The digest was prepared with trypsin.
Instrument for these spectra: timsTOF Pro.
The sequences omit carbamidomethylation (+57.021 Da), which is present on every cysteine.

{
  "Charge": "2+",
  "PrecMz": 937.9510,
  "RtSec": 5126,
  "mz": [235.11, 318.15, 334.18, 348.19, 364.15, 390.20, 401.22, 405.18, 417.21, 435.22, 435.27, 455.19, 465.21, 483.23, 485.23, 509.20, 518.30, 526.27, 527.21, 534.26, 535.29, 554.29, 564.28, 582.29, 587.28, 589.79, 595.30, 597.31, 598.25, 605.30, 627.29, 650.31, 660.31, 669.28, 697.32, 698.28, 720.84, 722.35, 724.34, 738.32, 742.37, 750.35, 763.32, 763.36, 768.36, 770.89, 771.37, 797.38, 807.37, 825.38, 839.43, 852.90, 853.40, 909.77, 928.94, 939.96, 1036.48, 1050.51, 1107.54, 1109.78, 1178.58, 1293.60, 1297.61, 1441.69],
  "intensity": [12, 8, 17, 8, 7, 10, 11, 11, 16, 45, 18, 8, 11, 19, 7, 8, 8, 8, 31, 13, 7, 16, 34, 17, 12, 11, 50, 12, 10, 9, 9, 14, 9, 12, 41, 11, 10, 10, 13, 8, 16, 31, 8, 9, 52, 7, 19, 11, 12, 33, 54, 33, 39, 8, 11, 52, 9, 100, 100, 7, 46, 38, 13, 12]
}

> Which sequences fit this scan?
VAYTFDAGPNPFCFIR
Confidence: 99%
Could also be: -

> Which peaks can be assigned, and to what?
| m/z | ion |
|---|---|
| 235.11 | internal AY |
| 334.18 | b3 |
| 364.15 | internal TFD |
| 417.21 | b4-18 |
| 435.22 | b4 |
| 435.27 | y3 |
| 483.23 | internal AYTF |
| 527.21 | internal YTFD |
| 554.29 | a5 |
| 564.28 | b5-18 |
| 582.29 | b5 |
| 589.79 | y10^2 |
| 595.30 | y4 |
| 697.32 | b6 |
| 720.84 | y12^2 |
| 742.37 | y5 |
| 750.35 | b7-18 |
| 763.32 | internal PNPFCF |
| 768.36 | b7 |
| 771.37 | y13^2 |
| 797.38 | a8 |
| 807.37 | b8-18 |
| 825.38 | b8 |
| 839.43 | y6 |
| 852.90 | y14^2 |
| 853.40 | y14^2 isotope |
| 928.94 | precursor-18^2 |
| 1036.48 | b10 |
| 1050.51 | y8 |
| 1107.54 | y9 |
| 1178.58 | y10 |
| 1293.60 | y11 |

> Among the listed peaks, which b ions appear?
b3, b4, b5, b6, b7, b8 and b10.

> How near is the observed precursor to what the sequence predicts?
The calculated m/z is 937.9483, so the error is +2.8 ppm.

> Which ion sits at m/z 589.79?
The peak at m/z 589.79 belongs to y10^2, i.e. the last 10 residues (AGPNPFCFIR), charge 2+.